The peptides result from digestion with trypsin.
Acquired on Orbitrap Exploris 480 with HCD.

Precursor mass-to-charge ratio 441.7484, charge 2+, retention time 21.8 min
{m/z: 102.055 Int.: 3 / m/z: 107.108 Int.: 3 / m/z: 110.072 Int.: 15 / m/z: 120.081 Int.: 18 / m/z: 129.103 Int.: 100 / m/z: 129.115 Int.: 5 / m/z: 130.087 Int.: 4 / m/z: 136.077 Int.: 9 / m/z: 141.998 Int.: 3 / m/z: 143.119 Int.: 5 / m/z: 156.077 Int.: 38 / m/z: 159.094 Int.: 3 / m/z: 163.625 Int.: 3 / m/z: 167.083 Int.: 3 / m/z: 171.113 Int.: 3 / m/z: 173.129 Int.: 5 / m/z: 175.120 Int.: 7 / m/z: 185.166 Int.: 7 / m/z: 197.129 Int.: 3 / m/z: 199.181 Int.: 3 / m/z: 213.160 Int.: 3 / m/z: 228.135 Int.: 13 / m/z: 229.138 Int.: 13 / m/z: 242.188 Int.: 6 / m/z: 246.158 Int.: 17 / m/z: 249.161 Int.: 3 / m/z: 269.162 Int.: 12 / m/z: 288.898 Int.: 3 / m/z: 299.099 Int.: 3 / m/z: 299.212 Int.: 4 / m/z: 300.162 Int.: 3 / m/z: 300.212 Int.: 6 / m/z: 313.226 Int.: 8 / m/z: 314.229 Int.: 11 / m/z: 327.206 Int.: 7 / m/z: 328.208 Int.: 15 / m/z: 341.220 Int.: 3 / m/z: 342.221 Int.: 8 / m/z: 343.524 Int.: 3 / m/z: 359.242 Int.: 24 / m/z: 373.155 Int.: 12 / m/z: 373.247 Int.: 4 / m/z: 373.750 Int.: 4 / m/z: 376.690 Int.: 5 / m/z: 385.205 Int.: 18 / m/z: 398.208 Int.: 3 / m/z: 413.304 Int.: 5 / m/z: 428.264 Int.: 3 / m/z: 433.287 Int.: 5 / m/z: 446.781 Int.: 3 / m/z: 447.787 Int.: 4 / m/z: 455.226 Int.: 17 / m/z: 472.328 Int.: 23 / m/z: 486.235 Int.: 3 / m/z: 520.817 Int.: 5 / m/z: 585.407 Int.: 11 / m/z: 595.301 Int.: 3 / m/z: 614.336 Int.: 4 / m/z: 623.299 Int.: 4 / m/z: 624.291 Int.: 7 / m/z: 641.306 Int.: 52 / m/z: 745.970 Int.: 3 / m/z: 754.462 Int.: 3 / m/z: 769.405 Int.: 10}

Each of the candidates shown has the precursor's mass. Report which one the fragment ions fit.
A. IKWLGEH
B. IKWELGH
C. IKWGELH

Best fit: C

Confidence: confident, 99%
Peak annotations: 641.306 y_5, 156.077 y_1, 385.205 y_6 2+, 455.226 y_4, 110.072 imm. H, 269.162 y_2, 373.155 int(WGE), 769.405 y_6, 242.188 b_2, 376.690 y_6-NH3 2+, 614.336 b_5, 623.299 y_5-H2O, 398.208 y_3, 428.264 b_3, 486.235 int(WGEL), 102.055 imm. E, 159.094 imm. W